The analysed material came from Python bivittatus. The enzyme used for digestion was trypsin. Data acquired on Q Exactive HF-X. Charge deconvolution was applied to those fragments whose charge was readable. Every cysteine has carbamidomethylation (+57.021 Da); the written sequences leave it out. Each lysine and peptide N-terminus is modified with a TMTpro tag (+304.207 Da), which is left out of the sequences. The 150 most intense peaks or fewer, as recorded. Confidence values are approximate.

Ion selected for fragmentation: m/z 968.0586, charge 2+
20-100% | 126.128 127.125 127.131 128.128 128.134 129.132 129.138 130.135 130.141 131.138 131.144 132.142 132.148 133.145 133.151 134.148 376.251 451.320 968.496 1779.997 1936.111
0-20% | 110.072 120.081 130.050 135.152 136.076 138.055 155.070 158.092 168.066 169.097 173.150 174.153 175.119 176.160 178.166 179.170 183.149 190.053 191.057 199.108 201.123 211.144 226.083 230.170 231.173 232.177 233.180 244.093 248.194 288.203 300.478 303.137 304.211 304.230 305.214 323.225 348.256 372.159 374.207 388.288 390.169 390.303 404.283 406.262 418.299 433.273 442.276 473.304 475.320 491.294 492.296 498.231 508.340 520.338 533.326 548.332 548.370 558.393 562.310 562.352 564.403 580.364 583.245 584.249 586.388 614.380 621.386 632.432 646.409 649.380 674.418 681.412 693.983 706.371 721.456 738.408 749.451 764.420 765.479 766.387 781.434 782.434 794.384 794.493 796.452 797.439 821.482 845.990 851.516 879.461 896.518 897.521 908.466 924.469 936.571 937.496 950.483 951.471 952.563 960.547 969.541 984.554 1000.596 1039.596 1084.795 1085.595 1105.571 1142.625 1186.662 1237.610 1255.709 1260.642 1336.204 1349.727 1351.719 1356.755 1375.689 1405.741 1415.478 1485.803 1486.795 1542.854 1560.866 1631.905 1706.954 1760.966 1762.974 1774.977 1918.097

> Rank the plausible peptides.
APIYFSTGLTEK (high)

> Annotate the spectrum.
120.081 imm(F), 126.128 reporter, 127.125 reporter, 127.131 reporter, 128.128 reporter, 128.134 reporter, 129.132 reporter, 129.138 reporter, 130.135 reporter, 130.141 reporter, 131.138 reporter, 131.144 reporter, 132.142 reporter, 132.148 reporter, 133.145 reporter, 133.151 reporter, 134.148 reporter, 135.152 reporter, 136.076 imm(Y), 305.214 tag ion, 348.256 a1+, 374.207 PIY internal, 376.251 b1+, 451.320 y1+, 473.304 b2+, 558.393 a3+, 562.352 y2-H2O+, 580.364 y2+, 586.388 b3+, 681.412 y3+, 721.456 a4+, 749.451 b4+, 794.493 y4+, 851.516 y5+, 896.518 b5+, 952.563 y6+, 1039.596 y7+, 1186.662 y8+, 1349.727 y9+

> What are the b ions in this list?
b1, b2, b3, b4 and b5.

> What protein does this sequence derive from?
Integrator complex subunit 11 (INTS11, A0A9F5IPM7), residues 304 to 315.

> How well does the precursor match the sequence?
With a calculated m/z of 968.0578, the error comes to +0.8 ppm.

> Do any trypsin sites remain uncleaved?
None were missed.